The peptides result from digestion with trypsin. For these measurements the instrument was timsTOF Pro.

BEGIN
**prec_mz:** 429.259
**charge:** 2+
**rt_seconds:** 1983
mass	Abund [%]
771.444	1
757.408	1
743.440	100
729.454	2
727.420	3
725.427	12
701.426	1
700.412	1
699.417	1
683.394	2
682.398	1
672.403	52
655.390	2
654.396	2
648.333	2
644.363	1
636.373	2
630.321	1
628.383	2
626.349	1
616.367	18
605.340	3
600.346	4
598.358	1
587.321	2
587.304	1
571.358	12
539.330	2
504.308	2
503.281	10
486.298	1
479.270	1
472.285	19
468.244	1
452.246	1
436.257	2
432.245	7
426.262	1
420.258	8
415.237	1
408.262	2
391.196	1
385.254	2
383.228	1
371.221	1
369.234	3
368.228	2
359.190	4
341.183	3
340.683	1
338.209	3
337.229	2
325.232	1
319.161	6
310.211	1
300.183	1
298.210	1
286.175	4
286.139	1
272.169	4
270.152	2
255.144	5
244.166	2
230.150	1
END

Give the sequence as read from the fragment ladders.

Given a precursor m/z of 429.259 and a charge of 2+, the neutral mass equals 856.503 Da.

Starting from water plus a proton (19.018), the y series reads from the C-terminus:
y(n) 319.161: +300.143 = a gap of unknown composition
y(n) 432.245: +113.084 = L/I
y(n) 503.281: +71.036 = A
y(n) 616.367: +113.086 = L/I
y(n) 729.454: +113.087 = L/I
Step from the last y ion to MH+: 128.06 = Q

What the steps support is QLLAL[300.143]; they leave the rest open. L stands for leucine or isoleucine, which have the same mass.

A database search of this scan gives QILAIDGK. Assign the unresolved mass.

300.143 = DGK (calculated 300.143)
Peptide mass: 856.502 Da (calculated).

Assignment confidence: confident
Ions assigned: 319.161 = y3; 432.245 = y4; 503.281 = y5; 616.367 = y6; 729.454 = y7; 598.358 = y6-H2O; 338.209 = b3-NH3; 408.262 = b4-H2O; 636.373 = b6-H2O